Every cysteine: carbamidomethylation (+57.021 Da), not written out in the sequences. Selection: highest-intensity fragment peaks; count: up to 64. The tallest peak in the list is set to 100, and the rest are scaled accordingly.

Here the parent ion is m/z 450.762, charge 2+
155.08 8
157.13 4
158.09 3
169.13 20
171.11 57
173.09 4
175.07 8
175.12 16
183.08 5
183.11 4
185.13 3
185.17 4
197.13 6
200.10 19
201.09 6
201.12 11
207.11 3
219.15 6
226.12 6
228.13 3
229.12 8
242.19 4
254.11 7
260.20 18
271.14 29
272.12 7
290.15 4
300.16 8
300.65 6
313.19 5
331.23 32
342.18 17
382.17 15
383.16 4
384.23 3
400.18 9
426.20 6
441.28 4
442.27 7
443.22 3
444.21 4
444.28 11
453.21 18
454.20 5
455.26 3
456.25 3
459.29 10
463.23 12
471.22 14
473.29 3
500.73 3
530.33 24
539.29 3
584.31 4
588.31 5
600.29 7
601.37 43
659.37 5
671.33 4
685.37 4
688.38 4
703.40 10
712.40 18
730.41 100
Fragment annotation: int AL-CO at 157.13, b2 at 171.11, int EA-CO at 173.09, int EA-H2O at 183.08, int AL at 185.13, int AQ at 200.10, int EA at 201.09, int VE-CO at 201.12, int VE at 229.12, y2-H2O at 242.19, y2 at 260.20, int AAQ at 271.14, b3 at 300.16, int QAL at 313.19, y3 at 331.23, int AAQA at 342.18, int AQAL at 384.23, int EAAQ at 400.18, y4-H2O at 441.28, y4-NH3 at 442.27, y4 at 459.29, y5 at 530.33, y6 at 601.37, y7-H2O at 712.40, y7 at 730.41
Proposed sequence: AVEAAQALK (0.99)
PTMs: none | Calculated monoisotopic mass: 899.5076 Da | Cleavages seen: 6 of 8 | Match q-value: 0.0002 | Protein match: C4-dicarboxylate transport transcriptional regulatory protein (SPO2629, Q5LQ67) | Location: 379-387 | Taxon: Ruegeria pomeroyi | Residues the ladder does not order: A1-V2, L8-K9

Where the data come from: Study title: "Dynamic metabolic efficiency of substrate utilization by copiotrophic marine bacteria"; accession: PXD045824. Species in the dataset: Alteromonas macleodii and Ruegeria pomeroyi DSS-3. Sample details: strain: DSS-3; material: cells; medium: acetate. The digesting enzyme was trypsin. Note that the instrument was Orbitrap Fusion.